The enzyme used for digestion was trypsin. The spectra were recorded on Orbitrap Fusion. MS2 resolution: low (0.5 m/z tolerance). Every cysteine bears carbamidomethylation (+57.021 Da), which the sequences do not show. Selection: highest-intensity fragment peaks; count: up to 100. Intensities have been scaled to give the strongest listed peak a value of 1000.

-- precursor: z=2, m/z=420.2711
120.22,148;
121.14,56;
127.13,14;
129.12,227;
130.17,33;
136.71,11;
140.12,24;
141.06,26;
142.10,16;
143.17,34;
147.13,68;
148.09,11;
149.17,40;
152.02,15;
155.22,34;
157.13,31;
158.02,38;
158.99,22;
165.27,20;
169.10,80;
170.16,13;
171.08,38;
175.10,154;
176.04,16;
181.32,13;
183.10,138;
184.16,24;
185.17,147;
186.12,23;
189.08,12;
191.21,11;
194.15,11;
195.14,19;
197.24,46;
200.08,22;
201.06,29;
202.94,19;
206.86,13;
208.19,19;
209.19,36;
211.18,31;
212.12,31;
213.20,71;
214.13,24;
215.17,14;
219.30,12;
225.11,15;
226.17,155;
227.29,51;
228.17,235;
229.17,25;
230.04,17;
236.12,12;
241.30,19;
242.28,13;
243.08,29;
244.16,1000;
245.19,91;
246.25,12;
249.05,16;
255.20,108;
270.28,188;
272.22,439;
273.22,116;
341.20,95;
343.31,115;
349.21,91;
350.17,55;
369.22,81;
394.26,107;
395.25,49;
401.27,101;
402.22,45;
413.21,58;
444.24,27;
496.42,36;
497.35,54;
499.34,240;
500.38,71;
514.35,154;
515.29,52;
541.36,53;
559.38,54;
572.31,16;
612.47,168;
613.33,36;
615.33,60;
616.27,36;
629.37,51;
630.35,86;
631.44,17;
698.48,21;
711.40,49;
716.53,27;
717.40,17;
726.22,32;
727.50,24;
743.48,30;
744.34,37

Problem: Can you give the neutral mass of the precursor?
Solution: M = (m/z − 1.00728) × 2 = 838.528 Da.

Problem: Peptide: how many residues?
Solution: 9 residues long.

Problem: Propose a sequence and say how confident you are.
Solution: GAVLGVVPK
Estimated confidence: 99%

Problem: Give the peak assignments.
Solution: b2 129.12; y1 147.13; a3 200.08; y2-H2O 226.17; b3 228.17; y2 244.16; b4 341.20; y3 343.31; b6 497.35; y5 499.34; y5 M+1 500.38; y6 612.47; y6 M+1 613.33

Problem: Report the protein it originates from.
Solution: Glutamine-dependent NAD(+) synthetase (nadE, I7GDU2), residues 113 to 121.

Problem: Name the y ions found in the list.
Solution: y1, y2, y3, y5 and y6.